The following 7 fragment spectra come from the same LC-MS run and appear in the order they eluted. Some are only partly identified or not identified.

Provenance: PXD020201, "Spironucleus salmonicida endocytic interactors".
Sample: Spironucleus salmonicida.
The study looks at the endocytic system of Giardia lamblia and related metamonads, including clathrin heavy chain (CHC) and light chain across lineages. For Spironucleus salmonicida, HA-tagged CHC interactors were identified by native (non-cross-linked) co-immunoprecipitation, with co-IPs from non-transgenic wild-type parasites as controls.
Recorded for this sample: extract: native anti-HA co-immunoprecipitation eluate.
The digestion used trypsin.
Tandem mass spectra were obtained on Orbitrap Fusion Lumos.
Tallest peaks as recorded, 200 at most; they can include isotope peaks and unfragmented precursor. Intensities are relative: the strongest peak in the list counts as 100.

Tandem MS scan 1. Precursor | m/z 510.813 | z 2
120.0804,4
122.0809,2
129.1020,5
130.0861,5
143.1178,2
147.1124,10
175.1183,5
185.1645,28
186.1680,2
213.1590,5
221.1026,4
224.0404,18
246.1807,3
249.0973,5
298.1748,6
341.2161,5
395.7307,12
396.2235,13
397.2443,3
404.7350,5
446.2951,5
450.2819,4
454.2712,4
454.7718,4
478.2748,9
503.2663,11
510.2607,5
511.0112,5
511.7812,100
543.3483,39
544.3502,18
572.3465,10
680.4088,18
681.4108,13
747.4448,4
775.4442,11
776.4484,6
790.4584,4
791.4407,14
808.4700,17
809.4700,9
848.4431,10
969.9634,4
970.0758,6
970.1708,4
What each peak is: 543.3483 is y5 | 185.1645 is a2 | 680.4088 is y6 | 544.3502 is y5 iso1 | 808.4700 is y7 | 791.4407 is y7-NH3 | 681.4108 is y6 iso1 | 396.2235 is y7-NH3^2+ | 395.7307 is y7-H2O^2+ | 775.4442 is b7 | 147.1124 is y1 | 809.4700 is y7 iso1 | 478.2748 is b4 | 298.1748 is internal PSI | 776.4484 is b7 iso1 | 130.0861 is y1-NH3 | 213.1590 is b2 | 129.1020 is y1-H2O | 341.2161 is b3 | 446.2951 is y4 | 404.7350 is y7^2+ | 454.2712 is y8^2+ | 747.4448 is a7 | 790.4584 is y7-H2O | 450.2819 is a4 | 454.7718 is y8^2+ iso1 | 397.2443 is internal PSIV | 246.1807 is y2 | 186.1680 is a2 iso1
Leading candidate: LVQHPSIVK - very strong, 99%
Theoretical neutral mass: 1019.6128 Da
Species: Spironucleus salmonicida

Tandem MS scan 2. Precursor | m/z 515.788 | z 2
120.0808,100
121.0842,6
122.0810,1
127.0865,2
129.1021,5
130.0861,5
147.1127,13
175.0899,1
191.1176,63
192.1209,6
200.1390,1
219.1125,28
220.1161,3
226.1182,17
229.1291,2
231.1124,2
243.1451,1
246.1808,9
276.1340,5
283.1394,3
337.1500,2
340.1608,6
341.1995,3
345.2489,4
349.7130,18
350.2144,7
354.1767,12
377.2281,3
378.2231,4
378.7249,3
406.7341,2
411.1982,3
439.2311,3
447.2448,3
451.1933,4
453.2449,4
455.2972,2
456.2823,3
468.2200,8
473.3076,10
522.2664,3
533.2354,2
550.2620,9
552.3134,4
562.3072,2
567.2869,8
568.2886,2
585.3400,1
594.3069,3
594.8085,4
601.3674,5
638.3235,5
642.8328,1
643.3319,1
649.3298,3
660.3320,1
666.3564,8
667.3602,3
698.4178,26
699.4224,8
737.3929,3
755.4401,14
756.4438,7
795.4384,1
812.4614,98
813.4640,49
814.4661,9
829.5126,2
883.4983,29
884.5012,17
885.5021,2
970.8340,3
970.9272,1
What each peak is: 120.0808 is Imm-F | 812.4614 is y8 | 191.1176 is a2 | 813.4640 is y8 iso1 | 883.4983 is y9 | 219.1125 is b2 | 698.4178 is y6 | 349.7130 is y6^2+ | 884.5012 is y9 iso1 | 226.1182 is internal PQ | 755.4401 is y7 | 147.1127 is y1 | 354.1767 is internal PQQ | 473.3076 is y4 | 814.4661 is y8 iso2 | 246.1808 is y2 | 699.4224 is y6 iso1 | 756.4438 is y7 iso1 | 350.2144 is y6^2+ iso1 | 192.1209 is a2 iso1 | 121.0842 is Imm-F iso1 | 340.1608 is internal GGPQ | 129.1021 is y1-H2O | 130.0861 is y1-NH3 | 276.1340 is b3 | 601.3674 is y5 | 453.2449 is internal PQQV | 345.2489 is y3 | 378.2231 is y7^2+ | 552.3134 is internal PQQVV | 283.1394 is internal GPQ | 411.1982 is internal GPQQ | 456.2823 is y4-NH3 | 378.7249 is y7^2+ iso1 | 341.1995 is y6-NH3^2+ | 220.1161 is b2 iso1 | 406.7341 is y8^2+ | 455.2972 is y4-H2O | 885.5021 is y9 iso2 | 795.4384 is y8-NH3
Leading candidate: FAGGPQQVVK - very strong, 99%
Theoretical neutral mass: 1029.5607 Da

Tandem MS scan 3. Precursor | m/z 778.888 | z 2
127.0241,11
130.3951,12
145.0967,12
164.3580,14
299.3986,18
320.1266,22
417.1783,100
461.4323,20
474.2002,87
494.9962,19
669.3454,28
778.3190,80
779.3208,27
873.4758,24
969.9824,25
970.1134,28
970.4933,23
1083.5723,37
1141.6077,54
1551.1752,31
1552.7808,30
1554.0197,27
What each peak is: 417.1783 is y4 | 474.2002 is y5 | 1083.5723 is b10 | 320.1266 is y3
Leading candidate: KLNQSAAQEIGPPGM[+15.9949] - weak, 60% / anything else - weak, 40%

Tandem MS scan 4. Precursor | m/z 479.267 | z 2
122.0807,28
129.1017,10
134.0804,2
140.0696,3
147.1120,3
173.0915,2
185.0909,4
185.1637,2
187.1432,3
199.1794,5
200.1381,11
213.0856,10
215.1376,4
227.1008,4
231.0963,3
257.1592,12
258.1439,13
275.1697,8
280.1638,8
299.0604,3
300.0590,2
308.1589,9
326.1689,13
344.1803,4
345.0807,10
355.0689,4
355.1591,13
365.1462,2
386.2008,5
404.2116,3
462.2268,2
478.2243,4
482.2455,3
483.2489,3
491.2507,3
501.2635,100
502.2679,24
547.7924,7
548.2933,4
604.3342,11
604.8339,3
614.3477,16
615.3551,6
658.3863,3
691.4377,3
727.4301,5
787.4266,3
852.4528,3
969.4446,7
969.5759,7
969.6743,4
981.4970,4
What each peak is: 501.2635 is y4 | 502.2679 is y4 iso1 | 614.3477 is y5 | 258.1439 is y2-NH3 | 355.1591 is internal PEQ | 326.1689 is b3-H2O | 257.1592 is y2-H2O | 213.0856 is b2-H2O | 129.1017 is y1-H2O | 275.1697 is y2 | 615.3551 is y5 iso1 | 386.2008 is y3-H2O | 727.4301 is y6 | 344.1803 is b3 | 215.1376 is internal TL | 227.1008 is internal PE | 404.2116 is y3 | 231.0963 is b2 | 187.1432 is internal TL-CO | 147.1120 is y1
Leading candidate: ETLLPEQK - very strong, 99%
Theoretical neutral mass: 956.5179 Da
Species: Spironucleus salmonicida

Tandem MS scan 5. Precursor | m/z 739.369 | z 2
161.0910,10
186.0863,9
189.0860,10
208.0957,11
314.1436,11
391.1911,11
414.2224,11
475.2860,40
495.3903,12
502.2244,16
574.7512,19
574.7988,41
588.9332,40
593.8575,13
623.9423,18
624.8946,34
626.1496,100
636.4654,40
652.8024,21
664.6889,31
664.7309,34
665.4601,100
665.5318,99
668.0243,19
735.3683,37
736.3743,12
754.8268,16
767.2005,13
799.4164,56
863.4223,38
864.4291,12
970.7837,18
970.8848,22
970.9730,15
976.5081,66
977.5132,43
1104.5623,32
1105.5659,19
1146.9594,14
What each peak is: 976.5081 is y8 | 977.5132 is y8 iso1 | 475.2860 is y4 | 863.4223 is y7 | 735.3683 is y6 | 1104.5623 is y9 | 1105.5659 is y9 iso1 | 502.2244 is b5 | 864.4291 is y7 iso1 | 736.3743 is y6 iso1 | 314.1436 is internal GQQ | 161.0910 is a2 | 189.0860 is b2
Leading candidate: STGQQLQMESLQK - very strong, 99%
Theoretical neutral mass: 1476.7242 Da
Species: Spironucleus salmonicida

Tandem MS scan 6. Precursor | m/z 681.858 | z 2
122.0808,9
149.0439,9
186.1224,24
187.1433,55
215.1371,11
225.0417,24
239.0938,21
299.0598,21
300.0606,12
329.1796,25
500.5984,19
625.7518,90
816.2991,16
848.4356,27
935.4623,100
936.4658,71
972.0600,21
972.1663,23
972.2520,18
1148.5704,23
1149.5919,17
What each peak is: 935.4623 is y9 | 936.4658 is y9 iso1 | 187.1433 is a2 | 848.4356 is y8 | 329.1796 is b3 | 1148.5704 is y11 | 215.1371 is b2
Leading candidate: TLNVSGLDSESLK - strong, 90%
Theoretical neutral mass: 1361.7038 Da
Species: Spironucleus salmonicida

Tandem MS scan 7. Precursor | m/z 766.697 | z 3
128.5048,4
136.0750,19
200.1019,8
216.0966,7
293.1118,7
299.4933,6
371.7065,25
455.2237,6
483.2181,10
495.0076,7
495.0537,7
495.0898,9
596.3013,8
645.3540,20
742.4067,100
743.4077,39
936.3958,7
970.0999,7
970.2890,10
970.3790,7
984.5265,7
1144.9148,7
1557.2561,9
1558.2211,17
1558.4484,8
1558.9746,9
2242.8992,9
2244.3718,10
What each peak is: 742.4067 is y7 | 743.4077 is y7 iso1 | 371.7065 is y7^2+ | 645.3540 is y6 | 136.0750 is Imm-Y | 483.2181 is internal PDGNV | 200.1019 is b2 | 596.3013 is internal PDGNVI | 984.5265 is y9 | 216.0966 is internal SQ | 293.1118 is internal EY | 936.3958 is b8
Leading candidate: AQETDEYVSQYELPDGNVIK - strong, 90%
Theoretical neutral mass: 2297.0699 Da
Species: Spironucleus salmonicida